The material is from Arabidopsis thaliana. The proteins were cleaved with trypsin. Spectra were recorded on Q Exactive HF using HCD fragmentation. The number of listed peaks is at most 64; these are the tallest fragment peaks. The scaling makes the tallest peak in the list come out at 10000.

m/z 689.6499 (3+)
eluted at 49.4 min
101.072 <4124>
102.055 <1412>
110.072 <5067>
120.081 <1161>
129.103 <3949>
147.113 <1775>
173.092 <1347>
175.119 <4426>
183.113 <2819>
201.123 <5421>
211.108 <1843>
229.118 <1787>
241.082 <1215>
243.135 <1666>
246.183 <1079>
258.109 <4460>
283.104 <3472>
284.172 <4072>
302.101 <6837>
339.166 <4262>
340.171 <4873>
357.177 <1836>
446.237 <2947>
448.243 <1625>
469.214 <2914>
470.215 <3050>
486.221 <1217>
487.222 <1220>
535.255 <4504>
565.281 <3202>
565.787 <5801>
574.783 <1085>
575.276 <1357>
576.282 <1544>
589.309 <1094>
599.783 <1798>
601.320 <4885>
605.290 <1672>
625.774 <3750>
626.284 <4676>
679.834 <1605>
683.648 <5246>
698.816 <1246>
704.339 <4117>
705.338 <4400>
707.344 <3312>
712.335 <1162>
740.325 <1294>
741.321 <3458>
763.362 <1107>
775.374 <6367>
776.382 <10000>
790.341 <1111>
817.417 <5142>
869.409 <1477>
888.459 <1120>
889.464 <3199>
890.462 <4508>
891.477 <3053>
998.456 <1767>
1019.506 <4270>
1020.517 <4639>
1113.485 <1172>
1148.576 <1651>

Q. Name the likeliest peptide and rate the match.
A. RIGFDLDHDEKDSSYNR, probability 90%

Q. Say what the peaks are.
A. {"102.055": "Imm-E", "110.072": "Imm-H", "120.081": "Imm-F", "175.119": "y1", "535.255": "b9 2+", "589.309": "b5", "599.783": "b10 2+", "625.774": "y10 2+", "626.284": "y5", "683.648": "p-H2O 3+", "712.335": "b12-H2O 2+", "741.321": "y6", "817.417": "b7", "869.409": "y7", "998.456": "y8", "1113.485": "y9"}

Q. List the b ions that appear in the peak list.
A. b5, b7, b9 and b10.